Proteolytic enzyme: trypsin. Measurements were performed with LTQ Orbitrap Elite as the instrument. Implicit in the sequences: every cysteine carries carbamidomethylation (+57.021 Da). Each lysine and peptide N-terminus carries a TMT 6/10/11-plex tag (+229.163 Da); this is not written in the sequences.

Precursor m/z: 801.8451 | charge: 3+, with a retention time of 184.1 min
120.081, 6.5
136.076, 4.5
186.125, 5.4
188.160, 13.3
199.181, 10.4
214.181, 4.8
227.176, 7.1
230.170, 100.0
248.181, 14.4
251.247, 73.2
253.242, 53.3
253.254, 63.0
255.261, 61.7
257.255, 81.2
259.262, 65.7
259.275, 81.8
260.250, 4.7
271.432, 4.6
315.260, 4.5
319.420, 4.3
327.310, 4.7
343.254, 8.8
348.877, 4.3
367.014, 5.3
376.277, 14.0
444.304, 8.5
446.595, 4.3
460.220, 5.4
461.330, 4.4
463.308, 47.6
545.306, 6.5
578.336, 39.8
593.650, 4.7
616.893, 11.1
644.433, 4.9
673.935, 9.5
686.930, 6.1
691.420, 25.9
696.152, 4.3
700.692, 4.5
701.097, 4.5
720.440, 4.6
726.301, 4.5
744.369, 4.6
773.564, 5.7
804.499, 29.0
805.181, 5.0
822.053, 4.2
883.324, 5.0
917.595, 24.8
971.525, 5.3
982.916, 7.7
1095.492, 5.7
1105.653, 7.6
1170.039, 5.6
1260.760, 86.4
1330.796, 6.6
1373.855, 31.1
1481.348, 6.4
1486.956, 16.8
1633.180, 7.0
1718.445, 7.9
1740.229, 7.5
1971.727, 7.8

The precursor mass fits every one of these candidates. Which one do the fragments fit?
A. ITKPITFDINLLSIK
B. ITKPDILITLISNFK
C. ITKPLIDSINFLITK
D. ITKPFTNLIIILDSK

Answer D: ITKPFTNLIIILDSK. Match counts for b and y ions: 3 for A, 3 for B, 3 for C and 11 for D.

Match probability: 99%
Explained peaks:
tag ion	230.170
b7	1260.760
y2	463.308
y3	578.336
b8	1373.855
y5	804.499
y4	691.420
y6	917.595
b9	1486.956
y1	376.277
b1	343.254
b2	444.304
immonium F	120.081
a3	773.564
internal-PFTN	460.220
a1	315.260